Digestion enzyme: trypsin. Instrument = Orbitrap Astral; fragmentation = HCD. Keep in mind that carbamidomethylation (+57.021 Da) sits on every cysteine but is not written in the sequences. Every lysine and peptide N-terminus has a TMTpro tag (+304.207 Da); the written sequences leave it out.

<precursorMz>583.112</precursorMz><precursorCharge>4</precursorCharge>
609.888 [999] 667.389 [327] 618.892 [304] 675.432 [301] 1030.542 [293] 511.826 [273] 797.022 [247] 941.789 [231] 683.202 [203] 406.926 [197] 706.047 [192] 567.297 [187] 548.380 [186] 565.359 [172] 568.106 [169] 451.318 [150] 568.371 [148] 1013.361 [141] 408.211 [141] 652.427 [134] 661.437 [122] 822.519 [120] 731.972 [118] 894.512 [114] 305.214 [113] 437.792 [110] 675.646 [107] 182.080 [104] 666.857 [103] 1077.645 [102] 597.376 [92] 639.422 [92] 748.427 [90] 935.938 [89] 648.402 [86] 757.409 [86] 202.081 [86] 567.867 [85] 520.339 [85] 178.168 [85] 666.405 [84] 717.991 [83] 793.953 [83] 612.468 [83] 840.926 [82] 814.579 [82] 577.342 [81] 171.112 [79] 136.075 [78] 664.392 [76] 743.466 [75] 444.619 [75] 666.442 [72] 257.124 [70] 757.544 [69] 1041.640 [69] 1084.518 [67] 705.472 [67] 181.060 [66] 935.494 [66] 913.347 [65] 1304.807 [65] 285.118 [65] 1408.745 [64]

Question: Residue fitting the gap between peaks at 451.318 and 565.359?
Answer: The interval measures 114.041 and matches asparagine (N), residue mass 114.043.

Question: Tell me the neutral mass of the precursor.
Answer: The neutral mass is 2328.419 Da, from (m/z − 1.00728) × 4.

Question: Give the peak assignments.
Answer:
451.318,y1 +K
565.359,y2 +N
666.405,y3 +T
511.826,b4 2+
568.371,b5 2+ +L
618.892,b6 2+ +T
675.432,b7 2+ +L
731.972,b8 2+ +L
648.402,y3-H2O
609.888,b6-H2O 2+
305.214,cleaved tag

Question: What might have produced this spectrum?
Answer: KGDILTLLNSTNK, probability 99%